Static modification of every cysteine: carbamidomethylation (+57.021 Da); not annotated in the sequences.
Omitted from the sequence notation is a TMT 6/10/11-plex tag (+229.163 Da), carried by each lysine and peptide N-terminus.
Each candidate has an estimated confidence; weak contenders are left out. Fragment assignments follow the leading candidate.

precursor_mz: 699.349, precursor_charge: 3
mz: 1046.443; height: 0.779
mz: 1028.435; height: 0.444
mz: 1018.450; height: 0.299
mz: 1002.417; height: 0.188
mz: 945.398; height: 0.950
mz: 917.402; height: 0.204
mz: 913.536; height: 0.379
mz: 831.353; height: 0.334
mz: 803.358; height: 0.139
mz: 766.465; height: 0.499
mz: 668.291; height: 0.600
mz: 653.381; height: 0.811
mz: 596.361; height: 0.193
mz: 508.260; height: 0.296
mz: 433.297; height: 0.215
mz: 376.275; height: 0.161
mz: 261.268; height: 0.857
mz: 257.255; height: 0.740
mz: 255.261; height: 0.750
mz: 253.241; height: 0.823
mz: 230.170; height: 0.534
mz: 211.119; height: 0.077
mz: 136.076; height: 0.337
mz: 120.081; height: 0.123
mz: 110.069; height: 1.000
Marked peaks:
immonium H: 110.069
b(5): 945.398
y(4): 653.381
b(6): 1046.443
b(3): 668.291
cleaved tag: 230.170
y(5): 766.465
b(6)-H2O: 1028.435
y(6): 913.536
immonium Y: 136.076
b(4): 831.353
a(6): 1018.450
b(2): 508.260
y(2): 433.297
a(5): 917.402
y(3): 596.361
y(1): 376.275
a(4): 803.358
immonium F: 120.081
Candidate: YDCYNTHFIGYGK (confidence 0.99)
PTMs: only the fixed ones | Formula: C91[13C]8H140N20[15N]2O26S | Calculated mass: 2095.0239 Da | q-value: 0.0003 | From protein: Fibrillin 1 (MGAL_10B036187, A0A8B6GUZ8) | Organism: Mytilus galloprovincialis | Order not shown by the fragments: Y1-D2

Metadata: The sample under study is from Mytilus galloprovincialis. Mediterranean mussels were exposed for 7 and 28 days to seawater (control), an acetone solvent control, or 10 µg/L of the flame retardant TDCPP, and their gill proteomes were compared. Gill protein pools from the six treatments were labelled with TMT 6-plex, with one pool per treatment in each of three multiplexed experiments. Each experiment was split into eight high-pH reversed-phase fractions. Sample details: run type: fraction series; material: gills; mixed conditions: control, solvent control (acetone) and TDCPP 10 µg/L at 7 and 28 days; extract: high pH reversed-phase peptide fraction; fraction: fraction 5. enzyme=trypsin. Spectra were acquired on LTQ Orbitrap Elite.